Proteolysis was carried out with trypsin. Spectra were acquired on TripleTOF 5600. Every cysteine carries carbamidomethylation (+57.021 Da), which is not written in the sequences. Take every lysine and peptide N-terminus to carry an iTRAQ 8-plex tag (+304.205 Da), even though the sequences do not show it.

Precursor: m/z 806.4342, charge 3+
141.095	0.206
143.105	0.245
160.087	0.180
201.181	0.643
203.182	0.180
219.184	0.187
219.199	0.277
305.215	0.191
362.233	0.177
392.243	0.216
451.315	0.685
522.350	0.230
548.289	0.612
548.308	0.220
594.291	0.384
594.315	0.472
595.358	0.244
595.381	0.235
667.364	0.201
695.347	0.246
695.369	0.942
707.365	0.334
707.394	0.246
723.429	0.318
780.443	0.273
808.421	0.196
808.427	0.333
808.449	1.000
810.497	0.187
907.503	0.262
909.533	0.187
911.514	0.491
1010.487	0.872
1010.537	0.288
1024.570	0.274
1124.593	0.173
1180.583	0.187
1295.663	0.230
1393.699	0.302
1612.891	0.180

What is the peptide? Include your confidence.
SSDLTSDLGNVLTSSNAK
Assignment confidence: firm, 99%
Runners-up: none found

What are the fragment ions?
392.243: b1, 451.315: y1, 522.350: y2, 594.315: b3, 707.394: b4, 723.429: y4, 808.427: b5, 911.514: y6, 1010.487: b7, 1024.570: y7, 1180.583: b9, 1393.699: b11